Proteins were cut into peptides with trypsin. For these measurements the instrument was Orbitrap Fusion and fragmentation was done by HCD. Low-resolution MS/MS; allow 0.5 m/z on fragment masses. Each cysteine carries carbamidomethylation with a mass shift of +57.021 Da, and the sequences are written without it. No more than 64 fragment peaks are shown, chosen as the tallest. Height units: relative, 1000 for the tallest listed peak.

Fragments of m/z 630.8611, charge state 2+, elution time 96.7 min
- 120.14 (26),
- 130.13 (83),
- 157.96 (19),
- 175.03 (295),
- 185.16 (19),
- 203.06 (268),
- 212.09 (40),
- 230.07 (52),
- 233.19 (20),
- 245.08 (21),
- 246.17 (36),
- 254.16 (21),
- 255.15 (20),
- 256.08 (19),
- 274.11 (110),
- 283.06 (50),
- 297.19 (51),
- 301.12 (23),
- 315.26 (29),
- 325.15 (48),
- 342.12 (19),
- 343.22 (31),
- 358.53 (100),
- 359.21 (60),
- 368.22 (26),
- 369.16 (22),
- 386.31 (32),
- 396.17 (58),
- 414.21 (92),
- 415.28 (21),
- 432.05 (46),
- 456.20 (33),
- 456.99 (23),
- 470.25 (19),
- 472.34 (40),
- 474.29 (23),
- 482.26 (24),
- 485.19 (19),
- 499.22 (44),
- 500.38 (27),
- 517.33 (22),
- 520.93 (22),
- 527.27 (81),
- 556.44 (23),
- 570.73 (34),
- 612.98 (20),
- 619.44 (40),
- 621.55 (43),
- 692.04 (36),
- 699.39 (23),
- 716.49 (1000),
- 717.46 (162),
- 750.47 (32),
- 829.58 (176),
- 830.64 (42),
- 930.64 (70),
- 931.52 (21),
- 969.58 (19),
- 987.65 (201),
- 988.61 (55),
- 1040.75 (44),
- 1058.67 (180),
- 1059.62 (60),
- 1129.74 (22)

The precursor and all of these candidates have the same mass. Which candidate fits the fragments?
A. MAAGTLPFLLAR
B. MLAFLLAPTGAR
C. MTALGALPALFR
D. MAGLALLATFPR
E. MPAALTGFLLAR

MAAGTLPFLLAR, listed as A. b and y ions matched in the spectrum: 16 for A, 5 for B, 6 for C, 4 for D and 6 for E.

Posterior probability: 99%
Ion assignments:
120.14: imm(F)
175.03: y1 or a2
185.16: b2-H2O
203.06: b2
274.11: b3
358.53: y6++
359.21: y3
414.21: b5-H2O
472.34: y4
517.33: a6
527.27: b6-H2O
619.44: y5
699.39: y6-NH3
716.49: y6
717.46: y6 isotope
829.58: y7
830.64: y7 isotope
930.64: y8
931.52: y8 isotope
969.58: y9-H2O
987.65: y9
988.61: y9 isotope
1058.67: y10
1059.62: y10 isotope
1129.74: y11